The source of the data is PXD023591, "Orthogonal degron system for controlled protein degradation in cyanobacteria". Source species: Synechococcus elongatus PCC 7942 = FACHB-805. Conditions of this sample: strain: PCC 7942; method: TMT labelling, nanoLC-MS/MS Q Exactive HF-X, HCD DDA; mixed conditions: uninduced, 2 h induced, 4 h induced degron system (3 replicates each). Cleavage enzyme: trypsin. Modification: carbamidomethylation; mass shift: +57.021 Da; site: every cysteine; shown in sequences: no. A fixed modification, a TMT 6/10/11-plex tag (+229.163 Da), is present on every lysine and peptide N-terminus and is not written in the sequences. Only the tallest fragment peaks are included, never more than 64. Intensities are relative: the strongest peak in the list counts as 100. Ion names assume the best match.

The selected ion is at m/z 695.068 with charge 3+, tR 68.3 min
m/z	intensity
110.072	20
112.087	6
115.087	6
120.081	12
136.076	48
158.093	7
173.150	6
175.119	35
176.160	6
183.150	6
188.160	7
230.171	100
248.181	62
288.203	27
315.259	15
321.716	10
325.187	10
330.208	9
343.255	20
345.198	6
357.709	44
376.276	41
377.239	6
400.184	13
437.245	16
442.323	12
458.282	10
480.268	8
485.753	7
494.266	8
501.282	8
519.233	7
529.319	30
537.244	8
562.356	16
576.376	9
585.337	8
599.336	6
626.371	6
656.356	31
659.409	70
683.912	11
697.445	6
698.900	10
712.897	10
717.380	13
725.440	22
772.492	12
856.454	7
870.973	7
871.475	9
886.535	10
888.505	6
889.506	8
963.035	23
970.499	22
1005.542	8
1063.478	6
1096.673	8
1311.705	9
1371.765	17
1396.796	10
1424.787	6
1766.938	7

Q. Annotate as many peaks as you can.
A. y1 +K at 376.276; y2 +W at 562.356; y3 +P at 659.409; y3^2 at 330.208; y4 +L at 772.492; y5 +N at 886.535; y7 +PL at 1096.673; y9^2 +RN at 683.912; y12^2 +VCD at 870.973; b1 +I at 343.255; b2 +V at 442.323; b4 +CD at 717.380; b5^2 +R at 437.245; b6^2 +N at 494.266; b8^2 +PL at 599.336; b9 +N at 1311.705; b9^2 at 656.356; b10 +L at 1424.787; b10^2 at 712.897; b5-NH3 at 856.454; b6-NH3 at 970.499; b6-NH3^2 at 485.753; a1 at 315.259; a10 at 1396.796; int(NPL) at 325.187; R-NH3 immonium at 112.087; tag ion at 230.171; y12^2 M+1 at 871.475

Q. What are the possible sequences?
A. IVCDRNPLNLPWK, very high
Likely co-fragmented peptide: DLAPVYMTADQEDDLR (3+), giving y1 at 175.119; y2 at 288.203; b2 at 458.282; b3 at 529.319; b4 at 626.371; b5 at 725.440; b6 at 888.505